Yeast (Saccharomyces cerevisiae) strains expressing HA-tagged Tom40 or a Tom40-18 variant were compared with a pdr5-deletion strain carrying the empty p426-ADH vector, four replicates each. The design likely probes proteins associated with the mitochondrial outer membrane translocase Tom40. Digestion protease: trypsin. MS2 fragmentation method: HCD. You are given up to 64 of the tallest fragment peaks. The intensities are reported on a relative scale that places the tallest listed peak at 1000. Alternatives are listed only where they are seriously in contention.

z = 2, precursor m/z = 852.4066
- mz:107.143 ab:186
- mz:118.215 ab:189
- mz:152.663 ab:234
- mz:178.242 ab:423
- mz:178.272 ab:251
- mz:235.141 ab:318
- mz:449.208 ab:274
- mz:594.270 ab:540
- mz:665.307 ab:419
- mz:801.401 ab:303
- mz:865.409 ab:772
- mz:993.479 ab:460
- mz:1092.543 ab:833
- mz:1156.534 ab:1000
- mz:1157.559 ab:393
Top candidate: VYDGIYQSLAGQM(ox)SR - highly likely
Mass error: +0.1 ppm
Explained intensity: 66%
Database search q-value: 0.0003
Precursor neutral mass: 1702.799 Da
Interpreted peaks:
a2 235.141
y5 594.270
y6 665.307
y8 865.409
y9 993.479
b10-H2O 1092.543
y10 1156.534